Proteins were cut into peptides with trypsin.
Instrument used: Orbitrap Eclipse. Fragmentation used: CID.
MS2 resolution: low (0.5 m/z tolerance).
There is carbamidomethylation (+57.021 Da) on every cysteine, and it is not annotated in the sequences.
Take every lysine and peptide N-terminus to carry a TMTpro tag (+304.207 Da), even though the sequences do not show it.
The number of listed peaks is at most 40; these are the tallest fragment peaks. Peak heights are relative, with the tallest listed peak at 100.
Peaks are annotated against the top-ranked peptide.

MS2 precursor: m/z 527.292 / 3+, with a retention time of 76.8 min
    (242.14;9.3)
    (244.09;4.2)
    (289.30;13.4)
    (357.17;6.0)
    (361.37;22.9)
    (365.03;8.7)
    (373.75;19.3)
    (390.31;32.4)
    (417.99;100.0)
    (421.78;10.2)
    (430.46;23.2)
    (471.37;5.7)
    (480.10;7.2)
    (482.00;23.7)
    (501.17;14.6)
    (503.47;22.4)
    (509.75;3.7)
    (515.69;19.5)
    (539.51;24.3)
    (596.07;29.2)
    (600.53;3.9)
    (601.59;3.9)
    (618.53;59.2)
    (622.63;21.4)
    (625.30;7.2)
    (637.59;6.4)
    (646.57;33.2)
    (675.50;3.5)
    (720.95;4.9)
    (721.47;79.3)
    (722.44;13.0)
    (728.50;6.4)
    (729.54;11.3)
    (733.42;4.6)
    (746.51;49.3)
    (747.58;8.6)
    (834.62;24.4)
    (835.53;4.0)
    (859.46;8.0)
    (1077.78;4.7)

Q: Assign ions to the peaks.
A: 289.30 [y2] | 390.31 [y3] | 503.47 [y4] | 618.53 [y5] | 746.51 [y6] | 373.75 [y6²⁺] | 859.46 [y7] | 430.46 [y7²⁺] | 480.10 [y8²⁺] | 721.47 [b4] | 361.37 [b4²⁺] | 834.62 [b5] | 417.99 [b5²⁺] | 482.00 [b6²⁺] | 1077.78 [b7] | 539.51 [b7²⁺] | 596.07 [b8²⁺] | 646.57 [b9²⁺] | 728.50 [y6-H2O] | 365.03 [y6-H2O²⁺] | 637.59 [b9-H2O²⁺] | 722.44 [b4 isotope] | 747.58 [y6 isotope] | 835.53 [b5 isotope]

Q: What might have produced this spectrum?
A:
- STEVLQDLTNR (very high)

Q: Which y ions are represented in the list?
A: y2, y3, y4, y5, y6, y7 and y8.

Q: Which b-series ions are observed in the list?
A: b4, b5, b6, b7, b8 and b9.

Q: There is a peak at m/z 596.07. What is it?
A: The ion b8²⁺ accounts for m/z 596.07: the first 8 residues (STEVLQDL), charge 2+.